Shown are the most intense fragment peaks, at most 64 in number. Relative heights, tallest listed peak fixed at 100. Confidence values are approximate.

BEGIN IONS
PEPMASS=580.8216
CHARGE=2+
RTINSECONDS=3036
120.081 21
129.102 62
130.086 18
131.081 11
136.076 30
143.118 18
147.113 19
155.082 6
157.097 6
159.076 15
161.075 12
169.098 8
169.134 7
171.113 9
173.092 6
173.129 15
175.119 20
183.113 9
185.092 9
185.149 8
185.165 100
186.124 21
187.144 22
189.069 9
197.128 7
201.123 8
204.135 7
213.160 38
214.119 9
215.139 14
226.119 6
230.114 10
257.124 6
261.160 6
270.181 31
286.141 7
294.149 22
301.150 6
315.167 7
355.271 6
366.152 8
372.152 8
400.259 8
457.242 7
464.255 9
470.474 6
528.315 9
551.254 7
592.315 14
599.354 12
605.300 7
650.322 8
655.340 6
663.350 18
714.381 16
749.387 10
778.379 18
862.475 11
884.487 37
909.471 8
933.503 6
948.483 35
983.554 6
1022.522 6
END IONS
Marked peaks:
  185.165 a_2+
  129.102 y_1-H2O+
  213.160 b_2+
  884.487 y_10-CH4SO+
  948.483 y_10+
  270.181 b_3+
  294.149 y_2+
  147.113 y_1+
  778.379 y_8+
  130.086 y_1-NH3+
  663.350 y_7+
  714.381 y_8-CH4SO+
  592.315 y_6+
  599.354 y_7-CH4SO+
  464.255 y_4+
  528.315 y_6-CH4SO+
  400.259 y_4-CH4SO+
  286.141 int GID
  257.124 int AGAG
  983.554 y_11-CH4SO+
Call: IVGIDAGAGIM[Oxidation]K
Probability correct: 99%
Alternative assignments: nothing close
Elemental formula: C50H89N13O16S
Share of listed intensity explained: 52%
Cleavages seen: 8 of 11
Precursor neutral mass: 1159.629 Da

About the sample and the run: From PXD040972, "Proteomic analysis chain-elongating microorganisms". Experimental condition: organism: Clostridium kluyveri-dominated enrichment culture; material: cell pellet; medium: mineral medium. Digestion of the proteins employed trypsin. The instrument was Q Exactive, and the fragmentation method was HCD.